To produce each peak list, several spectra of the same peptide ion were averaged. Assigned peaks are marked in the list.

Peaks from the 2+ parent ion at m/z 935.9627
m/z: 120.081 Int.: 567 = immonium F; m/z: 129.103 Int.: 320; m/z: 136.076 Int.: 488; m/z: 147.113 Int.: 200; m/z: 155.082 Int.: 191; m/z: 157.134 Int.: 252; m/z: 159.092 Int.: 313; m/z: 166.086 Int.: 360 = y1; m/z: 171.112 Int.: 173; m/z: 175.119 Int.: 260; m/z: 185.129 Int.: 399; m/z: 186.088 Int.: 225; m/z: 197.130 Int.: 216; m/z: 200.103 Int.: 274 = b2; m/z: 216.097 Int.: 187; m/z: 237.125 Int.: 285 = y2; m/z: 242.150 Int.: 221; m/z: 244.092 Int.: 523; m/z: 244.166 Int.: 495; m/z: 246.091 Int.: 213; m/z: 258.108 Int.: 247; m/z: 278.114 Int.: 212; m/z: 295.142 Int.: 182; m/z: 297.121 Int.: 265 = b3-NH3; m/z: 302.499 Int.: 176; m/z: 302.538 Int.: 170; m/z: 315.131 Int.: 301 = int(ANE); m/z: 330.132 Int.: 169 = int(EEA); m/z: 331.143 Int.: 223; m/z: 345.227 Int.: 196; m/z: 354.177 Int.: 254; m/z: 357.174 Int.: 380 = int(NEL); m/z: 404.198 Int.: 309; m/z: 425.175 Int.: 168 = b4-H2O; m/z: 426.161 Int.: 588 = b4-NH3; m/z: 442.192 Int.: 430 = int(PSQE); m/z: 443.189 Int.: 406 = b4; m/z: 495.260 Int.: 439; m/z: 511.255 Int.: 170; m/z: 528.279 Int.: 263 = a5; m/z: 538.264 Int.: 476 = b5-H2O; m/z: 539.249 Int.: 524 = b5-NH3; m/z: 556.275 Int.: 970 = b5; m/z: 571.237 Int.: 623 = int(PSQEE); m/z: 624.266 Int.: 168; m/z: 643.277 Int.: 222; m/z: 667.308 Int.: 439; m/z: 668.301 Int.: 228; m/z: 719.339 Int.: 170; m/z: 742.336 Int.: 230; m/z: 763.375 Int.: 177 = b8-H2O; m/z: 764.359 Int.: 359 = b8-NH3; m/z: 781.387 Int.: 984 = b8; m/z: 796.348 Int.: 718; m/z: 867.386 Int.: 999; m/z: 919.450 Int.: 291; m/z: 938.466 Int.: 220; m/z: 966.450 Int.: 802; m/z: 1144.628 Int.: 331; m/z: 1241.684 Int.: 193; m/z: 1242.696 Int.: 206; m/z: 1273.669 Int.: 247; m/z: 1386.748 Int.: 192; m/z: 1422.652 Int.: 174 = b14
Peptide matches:
- QANELPGAPSQEEAVIAF, probability 0.90
Protein match: DNA-binding dual transcriptional regulator OmpR (ompR, P0AA16)

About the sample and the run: In terms of species, the sample is from Escherichia coli. Which fragmentation method? HCD.